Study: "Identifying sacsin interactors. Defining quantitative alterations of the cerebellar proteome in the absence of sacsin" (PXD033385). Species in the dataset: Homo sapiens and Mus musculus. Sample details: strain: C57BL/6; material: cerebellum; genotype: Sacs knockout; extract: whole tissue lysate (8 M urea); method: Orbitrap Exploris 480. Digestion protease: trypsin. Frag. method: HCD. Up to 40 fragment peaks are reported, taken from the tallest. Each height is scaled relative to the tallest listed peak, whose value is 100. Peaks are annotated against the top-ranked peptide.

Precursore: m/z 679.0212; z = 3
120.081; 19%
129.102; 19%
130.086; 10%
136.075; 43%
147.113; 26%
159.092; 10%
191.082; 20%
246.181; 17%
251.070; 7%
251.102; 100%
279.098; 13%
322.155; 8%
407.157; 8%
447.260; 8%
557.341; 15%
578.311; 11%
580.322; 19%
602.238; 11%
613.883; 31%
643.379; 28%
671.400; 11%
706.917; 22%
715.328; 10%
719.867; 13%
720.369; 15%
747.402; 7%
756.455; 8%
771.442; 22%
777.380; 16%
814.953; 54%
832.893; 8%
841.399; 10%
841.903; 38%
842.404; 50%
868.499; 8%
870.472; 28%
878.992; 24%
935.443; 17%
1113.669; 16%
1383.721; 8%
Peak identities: 251.102: a2, 814.953: y15(2+), 136.075: Y immonium, 613.883: y11(2+), 643.379: y6-NH3, 870.472: y16-NH3(2+), 147.113: y1, 878.992: y16(2+), 706.917: y13(2+), 771.442: y14(2+), 129.102: y1-H2O, 120.081: F immonium, 246.181: y2, 1113.669: y10, 557.341: y10(2+), 279.098: b2, 671.400: y12(2+), 130.086: y1-NH3, 407.157: b3
Best match: DYQSEADLPIRSPFGIVK
Confidence in the match: confident, 99%
Elemental formula: C92H143N23O29
Calculated mass: 2034.0422 Da
Share of listed intensity explained: 63%
Cleavages seen: 9 of 17
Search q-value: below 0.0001
Observed mass: 2034.042 Da
Stretches of unproven order: D1-Y2, P9-I16